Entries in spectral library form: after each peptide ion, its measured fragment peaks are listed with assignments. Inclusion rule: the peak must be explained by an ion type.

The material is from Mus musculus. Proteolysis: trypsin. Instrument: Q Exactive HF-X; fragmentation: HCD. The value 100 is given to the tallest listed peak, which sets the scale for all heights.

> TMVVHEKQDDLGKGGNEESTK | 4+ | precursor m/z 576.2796
```
MZ=101.071 | relInt=9 | annotation=immonium Q
MZ=110.071 | relInt=12 | annotation=immonium H
MZ=129.103 | relInt=44 | annotation=y(1)-H2O
MZ=130.086 | relInt=7 | annotation=y(1)-NH3
MZ=147.112 | relInt=13 | annotation=y(1)
MZ=186.123 | relInt=9 | annotation=internal GK
MZ=205.101 | relInt=86 | annotation=a(2)
MZ=233.096 | relInt=54 | annotation=b(2)
MZ=332.162 | relInt=10 | annotation=b(3)
MZ=336.200 | relInt=9 | annotation=internal VVH
MZ=503.741 | relInt=12 | annotation=y(10)²⁺
MZ=518.259 | relInt=8 | annotation=y(19)⁴⁺
MZ=551.014 | relInt=11 | annotation=y(20)⁴⁺
MZ=560.286 | relInt=29 | annotation=y(11)²⁺
MZ=572.028 | relInt=9 | annotation=p-NH3⁴⁺
MZ=617.796 | relInt=18 | annotation=y(12)²⁺
MZ=624.630 | relInt=65 | annotation=y(17)³⁺
MZ=657.653 | relInt=36 | annotation=y(18)³⁺
MZ=675.304 | relInt=11 | annotation=y(13)²⁺
MZ=690.675 | relInt=100 | annotation=y(19)³⁺
MZ=730.828 | relInt=8 | annotation=y(14)-NH3²⁺
MZ=734.363 | relInt=20 | annotation=y(20)³⁺
MZ=803.375 | relInt=8 | annotation=y(15)²⁺
MZ=803.881 | relInt=10 | annotation=y(15)²⁺ iso1
MZ=821.366 | relInt=28 | annotation=y(8)
MZ=867.900 | relInt=13 | annotation=y(16)²⁺
MZ=936.434 | relInt=16 | annotation=y(17)²⁺
```
Confidence in the match: high, 99%

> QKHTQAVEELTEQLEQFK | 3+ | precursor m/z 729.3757
```
MZ=101.071 | relInt=17 | annotation=a(1)
MZ=102.055 | relInt=21 | annotation=immonium E
MZ=110.072 | relInt=13 | annotation=immonium H
MZ=120.081 | relInt=34 | annotation=immonium F
MZ=129.103 | relInt=62 | annotation=y(1)-H2O
MZ=130.087 | relInt=12 | annotation=y(1)-NH3
MZ=147.113 | relInt=35 | annotation=y(1)
MZ=197.128 | relInt=21 | annotation=internal LT-H2O
MZ=215.139 | relInt=19 | annotation=internal LT
MZ=231.098 | relInt=15 | annotation=internal TE
MZ=259.092 | relInt=16 | annotation=internal EE
MZ=294.181 | relInt=34 | annotation=y(2)
MZ=388.214 | relInt=14 | annotation=b(7)-H2O²⁺
MZ=388.711 | relInt=12 | annotation=b(7)-NH3²⁺
MZ=397.219 | relInt=16 | annotation=b(7)²⁺
MZ=405.217 | relInt=16 | annotation=y(3)-NH3
MZ=422.242 | relInt=25 | annotation=y(3)
MZ=452.736 | relInt=12 | annotation=b(8)-H2O²⁺
MZ=517.259 | relInt=29 | annotation=b(9)-H2O²⁺
MZ=526.264 | relInt=35 | annotation=b(9)²⁺
MZ=533.275 | relInt=11 | annotation=y(4)-H2O
MZ=551.284 | relInt=48 | annotation=y(4)
MZ=573.799 | relInt=17 | annotation=b(10)-H2O²⁺
MZ=574.295 | relInt=19 | annotation=b(10)-NH3²⁺
MZ=582.802 | relInt=23 | annotation=b(10)²⁺
MZ=583.309 | relInt=27 | annotation=b(10)²⁺ iso1
MZ=624.327 | relInt=23 | annotation=b(11)-H2O²⁺
MZ=664.370 | relInt=46 | annotation=y(5)
MZ=775.405 | relInt=29 | annotation=y(6)-NH3
MZ=792.427 | relInt=51 | annotation=y(6)
MZ=921.469 | relInt=59 | annotation=y(7)
MZ=1022.517 | relInt=100 | annotation=y(8)
MZ=1034.493 | relInt=13 | annotation=b(9)-NH3
MZ=1051.517 | relInt=15 | annotation=b(9)
MZ=1135.594 | relInt=23 | annotation=y(9)
MZ=1393.678 | relInt=13 | annotation=y(11)
```
Confidence in the match: high, 99%